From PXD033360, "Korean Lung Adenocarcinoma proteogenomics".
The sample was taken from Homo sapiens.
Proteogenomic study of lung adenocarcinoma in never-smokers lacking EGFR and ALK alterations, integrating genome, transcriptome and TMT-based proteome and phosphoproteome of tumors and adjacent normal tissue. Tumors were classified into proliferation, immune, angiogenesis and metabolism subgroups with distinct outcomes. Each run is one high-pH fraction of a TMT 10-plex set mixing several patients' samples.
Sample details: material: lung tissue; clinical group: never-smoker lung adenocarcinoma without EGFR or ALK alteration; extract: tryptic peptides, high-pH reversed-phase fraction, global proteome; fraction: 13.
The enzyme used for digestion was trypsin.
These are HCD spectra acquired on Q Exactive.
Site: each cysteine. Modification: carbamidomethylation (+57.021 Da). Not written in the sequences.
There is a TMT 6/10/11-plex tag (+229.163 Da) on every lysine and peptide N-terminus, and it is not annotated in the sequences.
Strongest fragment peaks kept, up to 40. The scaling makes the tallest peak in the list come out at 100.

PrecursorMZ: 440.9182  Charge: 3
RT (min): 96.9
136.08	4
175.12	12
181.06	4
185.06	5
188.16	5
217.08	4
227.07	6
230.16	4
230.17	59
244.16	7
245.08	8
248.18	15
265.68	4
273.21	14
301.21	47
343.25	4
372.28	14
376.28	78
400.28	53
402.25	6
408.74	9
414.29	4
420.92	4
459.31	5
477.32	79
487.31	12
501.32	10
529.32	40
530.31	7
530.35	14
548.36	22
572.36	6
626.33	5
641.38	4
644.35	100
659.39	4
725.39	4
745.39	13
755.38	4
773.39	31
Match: AVEDEATK - 99%
Mods: only the fixed ones
Molecular formula: C51[13C]8H99N11[15N]2O20
Bond coverage: 7 of 7
From protein: Talin-1 (TLN1, Q9Y490)
Position in protein: 2134-2141
Taxon: Homo sapiens
Observed mass: 1319.733 Da
Residues the ladder does not order: none
Assignments: y1 = 376.28, y2 = 477.32, y3 = 548.36, b1 = 301.21, b2 = 400.28, b3 = 529.32, b4 = 644.35, b5 = 773.39, y2-H2O = 459.31, y2-H2O++ = 230.16, y3-H2O = 530.35, y3-H2O++ = 265.68, y4-H2O = 659.39, b4-H2O = 626.33, b5-H2O = 755.38, a1 = 273.21, a2 = 372.28, a3 = 501.32, a5 = 745.39, internal-ED-CO = 217.08, internal-ED-H2O = 227.07, internal-ED = 245.08, tag ion = 230.17